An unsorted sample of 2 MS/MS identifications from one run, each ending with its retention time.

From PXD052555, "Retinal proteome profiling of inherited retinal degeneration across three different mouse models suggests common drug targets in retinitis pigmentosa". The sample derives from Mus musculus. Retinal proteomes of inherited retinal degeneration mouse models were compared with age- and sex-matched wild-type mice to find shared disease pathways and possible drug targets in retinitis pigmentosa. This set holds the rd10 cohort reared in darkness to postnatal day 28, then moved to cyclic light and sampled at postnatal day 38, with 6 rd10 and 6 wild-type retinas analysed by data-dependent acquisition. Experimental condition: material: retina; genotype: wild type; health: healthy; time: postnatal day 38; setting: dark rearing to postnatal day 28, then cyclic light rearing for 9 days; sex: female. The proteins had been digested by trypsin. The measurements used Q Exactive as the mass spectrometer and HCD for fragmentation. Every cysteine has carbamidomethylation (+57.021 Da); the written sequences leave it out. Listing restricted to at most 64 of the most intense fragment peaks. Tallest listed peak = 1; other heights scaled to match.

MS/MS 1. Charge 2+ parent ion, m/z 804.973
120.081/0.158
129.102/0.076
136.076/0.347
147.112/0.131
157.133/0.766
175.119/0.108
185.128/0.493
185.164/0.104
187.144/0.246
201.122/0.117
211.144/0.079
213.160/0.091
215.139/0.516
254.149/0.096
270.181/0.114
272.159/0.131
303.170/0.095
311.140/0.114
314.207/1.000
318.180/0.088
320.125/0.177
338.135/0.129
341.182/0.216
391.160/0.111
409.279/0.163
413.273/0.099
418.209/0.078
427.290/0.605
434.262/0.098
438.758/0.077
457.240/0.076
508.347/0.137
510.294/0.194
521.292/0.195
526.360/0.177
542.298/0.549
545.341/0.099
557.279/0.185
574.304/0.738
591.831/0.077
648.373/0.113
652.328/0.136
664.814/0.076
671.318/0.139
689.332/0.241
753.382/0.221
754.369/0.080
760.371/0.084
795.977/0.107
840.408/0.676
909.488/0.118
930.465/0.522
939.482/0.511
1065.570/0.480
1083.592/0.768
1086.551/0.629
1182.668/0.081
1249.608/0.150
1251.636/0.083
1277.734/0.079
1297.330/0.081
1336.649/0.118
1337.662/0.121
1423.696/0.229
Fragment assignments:
ion	m/z
y1 +R	175.119
y4 +NRE	574.304
y5 +N[Deamidated]	689.332
y6 +A	760.371
y9 +PLL	1083.592
y9(2+)	542.298
y10(2+) +V	591.831
y11(2+) +L	648.373
b2 +TL	215.139
b3 +V	314.207
b4 +L	427.290
b5 +V	526.360
y4-17	557.279
y5-18	671.318
y9-18	1065.570
y11-18	1277.734
b4-18	409.279
b5-18	508.347
a2	187.144
internal-LA-28	157.133
internal-LA	185.128
internal-LV-28	185.164
internal-PL	211.144
internal-LV	213.160
internal-PLLAN[Deamidated]	510.294
Peptide: TLVLVPLLAN[Deamidated]NRER - fairly confident
RT (min): 106.0

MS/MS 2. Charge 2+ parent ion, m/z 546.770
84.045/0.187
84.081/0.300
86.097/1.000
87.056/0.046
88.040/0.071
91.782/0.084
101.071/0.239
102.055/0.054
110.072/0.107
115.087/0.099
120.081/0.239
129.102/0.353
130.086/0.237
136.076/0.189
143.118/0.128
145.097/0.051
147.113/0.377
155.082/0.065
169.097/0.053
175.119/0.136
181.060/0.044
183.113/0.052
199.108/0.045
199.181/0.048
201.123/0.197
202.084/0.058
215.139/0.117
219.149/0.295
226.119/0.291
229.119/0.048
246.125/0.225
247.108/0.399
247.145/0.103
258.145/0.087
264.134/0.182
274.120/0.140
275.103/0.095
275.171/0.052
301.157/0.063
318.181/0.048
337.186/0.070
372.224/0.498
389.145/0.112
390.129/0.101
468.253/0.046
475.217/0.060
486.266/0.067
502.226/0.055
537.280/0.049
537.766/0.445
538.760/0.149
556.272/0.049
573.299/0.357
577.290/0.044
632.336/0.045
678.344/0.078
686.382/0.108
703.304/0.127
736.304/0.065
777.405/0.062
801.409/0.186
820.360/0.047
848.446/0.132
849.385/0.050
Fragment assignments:
ion	m/z
y1 +K	147.113
y2 +Q	275.171
y3 +P	372.224
y4 +N	486.266
y5 +S	573.299
y6 +I	686.382
y7 +D	801.409
y1-18	129.102
y1-17	130.086
y2-17	258.145
y4-18	468.253
y5-17	556.272
b2-18	274.120
b2-17	275.103
b3-18	389.145
b3-17	390.129
b4-18	502.226
b6-18	703.304
a1	101.071
a2	264.134
precursor-18(2+)	537.766
internal-IS-18	183.113
internal-IS	201.123
internal-SN	202.084
internal-PQ	226.119
internal-DI	229.119
Q-17 immonium	84.045
K-17 immonium	84.081
L/I immonium	86.097
N immonium	87.056
D immonium	88.040
Y immonium	136.076
Peptide: QYDISNPQK - confident
RT (min): 30.7